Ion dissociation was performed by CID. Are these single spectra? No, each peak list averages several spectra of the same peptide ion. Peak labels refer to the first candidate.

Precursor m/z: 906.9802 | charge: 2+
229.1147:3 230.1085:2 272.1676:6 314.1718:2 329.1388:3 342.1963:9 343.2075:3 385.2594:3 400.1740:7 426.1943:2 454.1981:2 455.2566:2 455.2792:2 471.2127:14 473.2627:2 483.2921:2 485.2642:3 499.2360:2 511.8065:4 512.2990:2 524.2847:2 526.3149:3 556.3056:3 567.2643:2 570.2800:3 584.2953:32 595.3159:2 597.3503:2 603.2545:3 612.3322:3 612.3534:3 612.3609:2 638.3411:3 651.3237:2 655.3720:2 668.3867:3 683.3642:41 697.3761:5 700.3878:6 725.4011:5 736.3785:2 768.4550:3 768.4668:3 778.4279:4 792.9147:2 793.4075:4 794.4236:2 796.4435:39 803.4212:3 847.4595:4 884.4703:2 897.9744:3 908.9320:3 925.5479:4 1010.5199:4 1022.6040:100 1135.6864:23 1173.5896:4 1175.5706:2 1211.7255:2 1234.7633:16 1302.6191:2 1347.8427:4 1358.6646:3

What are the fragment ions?
272.1676: y2 +PR, 385.2594: y3 +L, 700.3878: y6 +DSL, 847.4595: y7 +F, 1010.5199: y8 +Y, 1173.5896: y9 +Y, 651.3237: y10 2+ +Q, 1358.6646: y11 +G, 736.3785: y12 2+ +L, 792.9147: y13 2+ +L, 229.1147: b2 +DL, 342.1963: b3 +L, 455.2792: b4 +L, 512.2990: b5 +G, 803.4212: b7 +QY, 683.3642: y6-NH3, 897.9744: parent-H2O 2+

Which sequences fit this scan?
DLLLGQYYFDSLLPR
Est. probability: 99%

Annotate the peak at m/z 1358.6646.
The signal at m/z 1358.6646 corresponds to y11, namely the last 11 residues (GQYYFDSLLPR), charge 1+.

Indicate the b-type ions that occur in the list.
b2, b3, b4, b5 and b7.

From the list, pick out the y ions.
y2, y3, y6, y7, y8, y9, y10, y11, y12 and y13.